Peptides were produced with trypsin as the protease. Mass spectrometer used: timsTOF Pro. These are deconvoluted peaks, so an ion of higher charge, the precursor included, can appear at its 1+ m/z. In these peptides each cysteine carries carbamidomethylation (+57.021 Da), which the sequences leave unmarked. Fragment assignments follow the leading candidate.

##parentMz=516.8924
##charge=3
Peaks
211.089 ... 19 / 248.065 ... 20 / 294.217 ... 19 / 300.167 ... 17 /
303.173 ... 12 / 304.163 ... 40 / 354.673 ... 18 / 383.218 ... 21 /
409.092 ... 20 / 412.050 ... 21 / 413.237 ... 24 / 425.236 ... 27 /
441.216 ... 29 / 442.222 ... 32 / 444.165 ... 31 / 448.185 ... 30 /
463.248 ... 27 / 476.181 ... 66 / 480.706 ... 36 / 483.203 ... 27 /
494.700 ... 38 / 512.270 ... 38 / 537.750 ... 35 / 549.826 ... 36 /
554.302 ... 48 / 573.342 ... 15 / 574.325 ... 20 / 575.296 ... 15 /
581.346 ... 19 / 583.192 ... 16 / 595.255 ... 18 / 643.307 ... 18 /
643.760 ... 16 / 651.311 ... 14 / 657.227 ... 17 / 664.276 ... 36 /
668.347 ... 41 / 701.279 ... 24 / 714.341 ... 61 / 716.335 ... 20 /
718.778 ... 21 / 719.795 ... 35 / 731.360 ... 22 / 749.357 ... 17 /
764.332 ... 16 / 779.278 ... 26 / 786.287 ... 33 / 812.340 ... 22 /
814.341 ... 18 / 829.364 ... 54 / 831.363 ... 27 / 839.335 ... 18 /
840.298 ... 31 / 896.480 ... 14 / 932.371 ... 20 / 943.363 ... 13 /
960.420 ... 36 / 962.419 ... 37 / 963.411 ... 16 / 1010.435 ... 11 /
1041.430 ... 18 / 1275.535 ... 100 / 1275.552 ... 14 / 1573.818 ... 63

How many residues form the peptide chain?
The peptide has 12 residues.

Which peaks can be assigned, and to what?
304.163 y_2 | 441.216 y_3 | 554.302 y_4 | 714.341 y_5 | 829.364 y_6 | 960.420 y_7 | 480.706 y_7^2 | 1275.552 y_10 | 476.181 b_4 | 812.340 y_6-NH3 | 943.363 y_7-NH3 | 448.185 a_4

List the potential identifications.
LCSDLMN[Deamidated]CLHER, 0.99

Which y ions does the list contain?
y2, y3, y4, y5, y6, y7 and y10.